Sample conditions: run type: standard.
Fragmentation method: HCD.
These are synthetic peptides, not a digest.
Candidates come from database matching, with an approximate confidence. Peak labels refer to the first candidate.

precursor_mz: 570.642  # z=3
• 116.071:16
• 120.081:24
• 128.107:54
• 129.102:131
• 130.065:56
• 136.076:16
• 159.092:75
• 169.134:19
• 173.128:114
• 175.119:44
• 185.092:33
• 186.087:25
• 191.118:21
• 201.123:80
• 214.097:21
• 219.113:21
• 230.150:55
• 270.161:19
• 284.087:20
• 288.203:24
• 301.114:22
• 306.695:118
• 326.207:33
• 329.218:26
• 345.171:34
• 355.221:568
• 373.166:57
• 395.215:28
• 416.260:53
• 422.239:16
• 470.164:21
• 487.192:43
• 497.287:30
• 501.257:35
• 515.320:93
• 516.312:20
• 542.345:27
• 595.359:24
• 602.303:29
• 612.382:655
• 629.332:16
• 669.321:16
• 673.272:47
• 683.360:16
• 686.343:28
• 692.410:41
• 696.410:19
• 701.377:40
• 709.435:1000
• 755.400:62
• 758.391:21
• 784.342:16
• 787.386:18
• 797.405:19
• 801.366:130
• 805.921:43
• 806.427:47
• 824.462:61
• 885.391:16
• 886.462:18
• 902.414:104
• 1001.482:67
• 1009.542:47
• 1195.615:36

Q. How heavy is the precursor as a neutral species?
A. 1708.904 Da, from (m/z − 1.00728) × 3.

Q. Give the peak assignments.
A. 175.119 y1+ | 288.203 y2+ | 416.260 y3+ | 612.382 y5+ | 306.695 y5++ | 709.435 y6+ | 355.221 y6++ | 824.462 y7+ | 1009.542 y9+ | 1195.615 y10+ | 755.400 y12++ | 805.921 y13++ | 201.123 b2+ | 329.218 b3+ | 701.377 b5+ | 758.391 b6+ | 886.462 b7+ | 1001.482 b8+ | 595.359 y5-NH3+ | 692.410 y6-NH3+ | 797.405 y13-NH3++ | 497.287 b4-H2O+ | 683.360 b5-H2O+ | 173.128 a2+ | 186.087 internal GQ | 230.150 internal TK | 301.114 internal GQD | 345.171 internal WW-CO | 373.166 internal WW | 422.239 internal PPVQ | 487.192 internal WGQD | 501.257 internal KWW | 159.092 immonium W | 806.427 y13++ 13C

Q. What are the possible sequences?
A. VTKWWGQDPPVQLR - secure, 99%

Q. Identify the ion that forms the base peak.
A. The signal at m/z 709.435 corresponds to y6+, namely the last 6 residues (PPVQLR), charge 1+.

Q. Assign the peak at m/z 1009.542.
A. The peak at m/z 1009.542 is the ion y9+, which here means the last 9 residues (GQDPPVQLR), charge 1+.

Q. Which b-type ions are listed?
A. b2, b3, b5, b6, b7 and b8.

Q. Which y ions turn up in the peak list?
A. y1, y2, y3, y5, y6, y7, y9, y10, y12 and y13.